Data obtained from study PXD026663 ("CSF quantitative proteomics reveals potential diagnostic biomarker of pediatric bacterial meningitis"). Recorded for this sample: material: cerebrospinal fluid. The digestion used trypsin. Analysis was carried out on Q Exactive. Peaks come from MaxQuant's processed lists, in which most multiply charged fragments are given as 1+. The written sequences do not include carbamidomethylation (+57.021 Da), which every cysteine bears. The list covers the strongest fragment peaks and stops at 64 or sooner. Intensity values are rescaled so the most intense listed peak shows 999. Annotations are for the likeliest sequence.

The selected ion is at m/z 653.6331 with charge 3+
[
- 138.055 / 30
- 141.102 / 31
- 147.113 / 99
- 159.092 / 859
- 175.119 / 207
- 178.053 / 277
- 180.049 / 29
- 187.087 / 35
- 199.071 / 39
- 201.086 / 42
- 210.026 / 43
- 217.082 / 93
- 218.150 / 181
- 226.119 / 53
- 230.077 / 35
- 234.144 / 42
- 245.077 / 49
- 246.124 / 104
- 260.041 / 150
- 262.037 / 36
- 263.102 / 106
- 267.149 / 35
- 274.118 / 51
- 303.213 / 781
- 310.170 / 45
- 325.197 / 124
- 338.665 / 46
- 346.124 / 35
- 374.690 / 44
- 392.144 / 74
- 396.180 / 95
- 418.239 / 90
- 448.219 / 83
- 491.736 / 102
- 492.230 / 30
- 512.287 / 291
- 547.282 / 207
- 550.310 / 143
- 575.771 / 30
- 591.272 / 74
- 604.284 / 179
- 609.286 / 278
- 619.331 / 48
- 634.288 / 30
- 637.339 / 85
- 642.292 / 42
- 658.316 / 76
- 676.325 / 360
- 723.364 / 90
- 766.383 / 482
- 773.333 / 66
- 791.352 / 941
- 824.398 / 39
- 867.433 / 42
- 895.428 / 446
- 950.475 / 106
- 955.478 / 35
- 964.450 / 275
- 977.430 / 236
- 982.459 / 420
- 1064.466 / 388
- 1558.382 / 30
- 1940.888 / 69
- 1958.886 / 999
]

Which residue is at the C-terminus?
R, that is, arginine.

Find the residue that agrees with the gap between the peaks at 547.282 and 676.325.
Gap of 129.043 observed, consistent with residue mass 129.043 for glutamate (E).

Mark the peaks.
141.102 → a2
159.092 → imm(W)
175.119 → y1
199.071 → internal SE-H2O
217.082 → internal SE
226.119 → internal PQ
245.077 → internal DE
246.124 → internal SW-CO
267.149 → b5-NH3^2
274.118 → internal SW
303.213 → y2
310.170 → b6-H2O^2
325.197 → b3
338.665 → y5^2
346.124 → internal SEE
374.690 → b7-H2O^2
396.180 → y6^2
418.239 → y3
448.219 → b8^2
491.736 → b9^2
547.282 → y4
550.310 → b5
575.771 → b10-H2O^2
619.331 → b6-H2O
637.339 → b6
642.292 → b11^2
658.316 → y5-H2O
676.325 → y5
766.383 → b7
773.333 → y6-H2O
791.352 → y6
867.433 → a8
895.428 → b8
964.450 → b9-H2O
977.430 → y7
982.459 → b9
1064.466 → y8
1958.886 → p

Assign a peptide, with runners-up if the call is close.
APRPQSEESWDEEDKR [very strong]

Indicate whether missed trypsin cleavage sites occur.
1 in total, after K15.

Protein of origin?
Secretogranin-1 (CHGB, P05060), residues 372 to 387.

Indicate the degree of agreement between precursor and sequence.
Computed m/z 653.6328, giving +0.4 ppm error.

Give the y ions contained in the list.
y1, y2, y3, y4, y5, y6, y7 and y8.